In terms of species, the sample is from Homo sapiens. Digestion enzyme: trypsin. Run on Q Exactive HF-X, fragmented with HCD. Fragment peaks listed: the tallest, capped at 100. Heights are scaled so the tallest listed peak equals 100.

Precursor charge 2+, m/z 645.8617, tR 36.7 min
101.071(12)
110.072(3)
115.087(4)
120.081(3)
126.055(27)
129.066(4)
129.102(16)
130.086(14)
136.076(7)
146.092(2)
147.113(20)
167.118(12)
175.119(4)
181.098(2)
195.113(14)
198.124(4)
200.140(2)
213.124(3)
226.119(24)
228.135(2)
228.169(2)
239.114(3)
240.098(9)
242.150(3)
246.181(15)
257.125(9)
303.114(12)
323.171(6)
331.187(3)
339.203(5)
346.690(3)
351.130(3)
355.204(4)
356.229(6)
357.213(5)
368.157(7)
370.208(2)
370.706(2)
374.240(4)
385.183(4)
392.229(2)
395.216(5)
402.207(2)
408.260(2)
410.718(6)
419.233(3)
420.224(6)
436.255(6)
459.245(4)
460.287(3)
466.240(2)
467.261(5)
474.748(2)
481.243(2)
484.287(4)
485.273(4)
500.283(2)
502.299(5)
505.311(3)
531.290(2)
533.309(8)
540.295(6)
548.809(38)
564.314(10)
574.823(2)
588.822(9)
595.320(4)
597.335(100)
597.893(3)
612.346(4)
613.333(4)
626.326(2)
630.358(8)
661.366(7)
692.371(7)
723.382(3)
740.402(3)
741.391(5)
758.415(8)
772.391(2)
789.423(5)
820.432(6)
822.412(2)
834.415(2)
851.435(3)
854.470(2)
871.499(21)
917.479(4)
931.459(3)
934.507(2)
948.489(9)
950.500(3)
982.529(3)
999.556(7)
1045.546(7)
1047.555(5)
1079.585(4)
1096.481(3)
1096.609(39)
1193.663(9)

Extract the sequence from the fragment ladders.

The precursor has m/z 645.8617 and charge 2+, which gives a neutral mass of 1289.709 Da.

The y ions, taken from the C-terminus, build up from water plus a proton (19.018):
y1 147.113: +128.095 = K
y2 246.181: +99.068 = V
y3 374.240: +128.059 = Q
y4 502.299: +128.059 = Q
y5 630.358: +128.059 = Q
y6 758.415: +128.057 = Q
y7 871.499: +113.084 = L/I
y8 999.556: +128.057 = Q
y9 1096.609: +97.053 = P
y10 1193.663: +97.054 = P
From the last y ion to the intact peptide (MH+): 97.05 = P

Series: b; read from: N-terminus; start: a proton (1.007):
b2 195.113: +194.106 = possibly P + P
b4 420.224: +225.111 = a gap that could be P + Q
b5 533.309: +113.085 = L/I
b6 661.366: +128.057 = Q
b7 789.423: +128.057 = Q
b8 917.479: +128.056 = Q
b9 1045.546: +128.067 = Q
Final b -> MH+ less water: 227.16 = a gap that could be K + V

PPPQLQQQQVK, calculated mass 1289.709 Da, is the peptide that was matched. Caveat: nothing in these steps tells L from I.

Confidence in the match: confident, 99%
Marked peaks: 101.071 immonium Q; 129.102 y1-H2O+; 130.086 y1-NH3+; 147.113 y1+; 167.118 a2+; 195.113 b2+; 198.124 PQ-CO internal; 200.140 QV-CO internal; 226.119 PQ internal; 228.135 QV internal; 228.169 y2-H2O+; 242.150 QL internal; 246.181 y2+; 257.125 QQ internal; 323.171 PPQ internal; 339.203 PQL internal; 356.229 y3-H2O+; 357.213 y3-NH3+; 370.208 QLQ internal; 374.240 y3+; 385.183 QQQ internal; 392.229 a4+; 420.224 b4+; 436.255 y7++; 467.261 PQLQ internal; 484.287 y4-H2O+; 485.273 y4-NH3+; 500.283 y8++; 502.299 y4+; 505.311 a5+; 533.309 b5+; 540.295 y9-NH3++; 548.809 y9++; 564.314 PPQLQ internal; 588.822 y10-NH3++; 595.320 PQLQQ internal; 597.335 y10++; 613.333 y5-NH3+; 630.358 y5+; 661.366 b6+; 692.371 PPQLQQ internal; 723.382 PQLQQQ internal; 741.391 y6-NH3+; 758.415 y6+; 789.423 b7+; 854.470 y7-NH3+; 871.499 y7+; 917.479 b8+; 982.529 y8-NH3+; 999.556 y8+; 1045.546 b9+; 1079.585 y9-NH3+; 1096.609 y9+; 1193.663 y10+